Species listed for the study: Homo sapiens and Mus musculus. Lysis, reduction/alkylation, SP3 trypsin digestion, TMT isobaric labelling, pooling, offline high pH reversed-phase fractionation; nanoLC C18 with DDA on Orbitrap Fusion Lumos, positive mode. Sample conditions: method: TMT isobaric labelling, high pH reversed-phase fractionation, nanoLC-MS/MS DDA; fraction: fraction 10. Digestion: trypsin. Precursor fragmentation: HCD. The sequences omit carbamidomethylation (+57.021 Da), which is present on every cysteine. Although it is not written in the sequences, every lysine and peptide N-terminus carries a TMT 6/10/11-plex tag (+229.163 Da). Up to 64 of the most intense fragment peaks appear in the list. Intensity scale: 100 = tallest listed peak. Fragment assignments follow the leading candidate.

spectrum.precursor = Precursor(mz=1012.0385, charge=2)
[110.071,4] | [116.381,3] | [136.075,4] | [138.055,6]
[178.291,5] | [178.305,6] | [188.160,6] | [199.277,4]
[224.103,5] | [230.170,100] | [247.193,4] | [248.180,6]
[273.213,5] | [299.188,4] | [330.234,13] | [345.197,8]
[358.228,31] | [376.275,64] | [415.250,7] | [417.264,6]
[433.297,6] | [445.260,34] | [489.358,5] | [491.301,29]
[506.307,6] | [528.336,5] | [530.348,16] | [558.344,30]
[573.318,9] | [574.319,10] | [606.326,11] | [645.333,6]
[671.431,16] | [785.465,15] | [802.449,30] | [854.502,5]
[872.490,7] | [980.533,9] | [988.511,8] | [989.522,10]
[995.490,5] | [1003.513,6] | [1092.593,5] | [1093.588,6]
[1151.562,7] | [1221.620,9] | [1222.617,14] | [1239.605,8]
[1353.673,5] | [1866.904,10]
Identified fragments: 376.275 [y1 +K], 491.301 [y2 +D], 606.326 [y3 +D], 802.449 [y5 +PV], 988.511 [y7 +GE], 1151.562 [y8 +Y], 358.228 [b1 +Q], 445.260 [b2 +S], 558.344 [b3 +L], 671.431 [b4 +L], 785.465 [b5 +N], 872.490 [b6 +S], 1092.593 [b8 +YG], 1221.620 [b9 +E], 854.502 [b6-18], 330.234 [a1], 417.264 [a2], 530.348 [a3], 1003.513 [parent-17(2+)], 136.075 [Imm-Y], 230.170 [whole tag], 1093.588 [b8+i], 1222.617 [b9+i]
Possible identities:
* QSLLNSYGEPVDDK, high
Modified residues: only the fixed ones | Molecular formula: C83[13C]8H145N19[15N]2O30 | Monoisotopic mass: 2022.0675 Da | Mass error: -2.5 ppm | Measured neutral mass: 2022.062 Da | Cleavage: one end was not made by the enzyme